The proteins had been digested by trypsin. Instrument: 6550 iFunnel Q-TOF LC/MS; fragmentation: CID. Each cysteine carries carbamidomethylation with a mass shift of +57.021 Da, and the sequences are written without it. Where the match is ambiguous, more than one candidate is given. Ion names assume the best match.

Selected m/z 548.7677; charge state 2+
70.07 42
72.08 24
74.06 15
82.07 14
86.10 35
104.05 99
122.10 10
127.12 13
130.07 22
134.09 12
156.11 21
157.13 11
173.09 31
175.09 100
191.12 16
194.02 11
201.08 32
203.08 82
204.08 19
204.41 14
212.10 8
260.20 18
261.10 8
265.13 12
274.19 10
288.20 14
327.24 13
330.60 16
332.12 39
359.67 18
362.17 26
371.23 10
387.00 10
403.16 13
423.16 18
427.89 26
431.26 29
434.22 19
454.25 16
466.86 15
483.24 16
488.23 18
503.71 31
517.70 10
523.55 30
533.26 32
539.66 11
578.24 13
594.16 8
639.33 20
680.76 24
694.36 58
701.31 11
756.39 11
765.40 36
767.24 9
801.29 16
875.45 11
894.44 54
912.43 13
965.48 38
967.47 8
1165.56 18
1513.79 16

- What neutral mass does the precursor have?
  Taking the proton mass 1.00728 off the m/z and then multiplying by 2 gives 1095.521 Da.

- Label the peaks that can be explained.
  175.09 is a2, 104.05 is imm. M, 203.08 is b2, 694.36 is y5, 894.44 is y7, 332.12 is b3, 965.48 is y8, 765.40 is y6, 86.10 is imm. L/I, 201.08 is internal-AE, 173.09 is internal-AE-CO, 72.08 is imm. V, 288.20 is y2, 403.16 is b4

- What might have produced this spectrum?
  1) MAEAFCVLR, 0.99

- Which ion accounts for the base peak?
  The signal at m/z 175.09 corresponds to a2, namely the first 2 residues (MA), charge 1+, minus CO.

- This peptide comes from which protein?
  Uncharacterized protein (L484_008392, W9SGS5, Morus notabilis), residues 144 to 152.

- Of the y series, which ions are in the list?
  y2, y5, y6, y7 and y8.

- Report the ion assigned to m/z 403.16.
  m/z 403.16 = b4; the first 4 residues (MAEA), charge 1+.